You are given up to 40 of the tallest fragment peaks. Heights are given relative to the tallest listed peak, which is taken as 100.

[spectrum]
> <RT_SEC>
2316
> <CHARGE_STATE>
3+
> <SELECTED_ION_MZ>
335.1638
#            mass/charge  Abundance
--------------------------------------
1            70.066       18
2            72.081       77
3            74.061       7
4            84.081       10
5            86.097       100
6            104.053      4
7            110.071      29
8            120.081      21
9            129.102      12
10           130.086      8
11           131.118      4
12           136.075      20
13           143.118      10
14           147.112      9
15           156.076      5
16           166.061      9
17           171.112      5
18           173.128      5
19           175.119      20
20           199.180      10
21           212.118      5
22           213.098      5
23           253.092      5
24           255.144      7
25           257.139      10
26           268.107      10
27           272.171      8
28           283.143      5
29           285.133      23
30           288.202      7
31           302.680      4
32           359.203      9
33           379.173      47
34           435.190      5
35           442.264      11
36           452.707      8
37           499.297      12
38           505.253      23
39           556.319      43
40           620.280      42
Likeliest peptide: VFHDGC[Carbamidomethyl]LR, probability 0.99
Mods: carbamidomethylation on C6 | Elemental formula: C43H66N14O12S | Calculated mass: 1002.4705 Da | Share of listed intensity explained: 61% | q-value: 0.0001 | From protein: PHD finger protein 24 (Phf24, Q80TL4) | Position in protein: 153-160 | Species: Mus musculus | Precursor neutral mass: 1002.470 Da | Order taken from the database: G5-C6
Peak identities: 175.119 is y1 +R | 288.202 is y2 +L | 505.253 is y4 +GC[Carbamidomethyl] | 620.280 is y5 +D | 379.173 is y6++ +H | 452.707 is y7++ +F | 253.092 is HD internal | 257.139 is FH-CO internal | 285.133 is FH internal | 72.081 is imm(V) | 86.097 is imm(L/I) | 110.071 is imm(H) | 120.081 is imm(F)

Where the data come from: Taxonomy: Mus musculus. Recorded for this sample: genotype: wild type. Protein digestion was performed with trypsin. Spectra from Q Exactive Plus, fragmentation method HCD.